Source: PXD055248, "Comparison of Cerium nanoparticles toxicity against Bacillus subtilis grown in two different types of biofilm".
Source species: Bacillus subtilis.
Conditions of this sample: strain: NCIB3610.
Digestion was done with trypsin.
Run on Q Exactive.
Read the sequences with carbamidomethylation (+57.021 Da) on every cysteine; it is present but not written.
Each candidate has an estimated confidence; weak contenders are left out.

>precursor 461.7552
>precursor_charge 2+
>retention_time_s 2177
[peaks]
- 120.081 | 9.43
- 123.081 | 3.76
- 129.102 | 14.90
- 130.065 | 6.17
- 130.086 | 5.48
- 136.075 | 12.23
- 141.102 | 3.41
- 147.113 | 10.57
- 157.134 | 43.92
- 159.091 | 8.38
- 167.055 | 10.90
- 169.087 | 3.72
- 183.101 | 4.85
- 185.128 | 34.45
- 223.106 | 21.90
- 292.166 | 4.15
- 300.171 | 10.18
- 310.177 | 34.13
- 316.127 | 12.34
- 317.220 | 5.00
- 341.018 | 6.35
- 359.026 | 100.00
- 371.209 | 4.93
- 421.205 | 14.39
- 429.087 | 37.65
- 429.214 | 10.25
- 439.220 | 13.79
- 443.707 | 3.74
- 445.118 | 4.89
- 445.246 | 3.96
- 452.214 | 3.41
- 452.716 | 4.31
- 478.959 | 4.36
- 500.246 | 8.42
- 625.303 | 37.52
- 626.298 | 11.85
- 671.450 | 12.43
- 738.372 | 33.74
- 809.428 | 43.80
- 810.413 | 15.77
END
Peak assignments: y1-H2O 129.102, y1-NH3 130.086, immonium Y 136.075, y1 147.113, a2 157.134, immonium W 159.091, b2 185.128, y2-H2O 292.166, IW internal 300.171, y2 310.177, WE internal 316.127, AIW internal 371.209, y3-H2O 421.205, IWE internal 429.214, y3 439.220, y4 625.303, y5 738.372, y6 809.428
Peptide matches: {"IAIWEYK": 0.99}
Mods: none
Molecular formula: C46H67N9O11
Monoisotopic mass: 921.4960 Da
Mass error: -0.2 ppm
Explained intensity: 55%
Backbone bonds with an ion: 6 of 6
Source protein: Immunity protein YezG (yezG, C0H3X4)
Organism: Bacillus subtilis
Measured neutral mass: 921.496 Da
Stretches of unproven order: none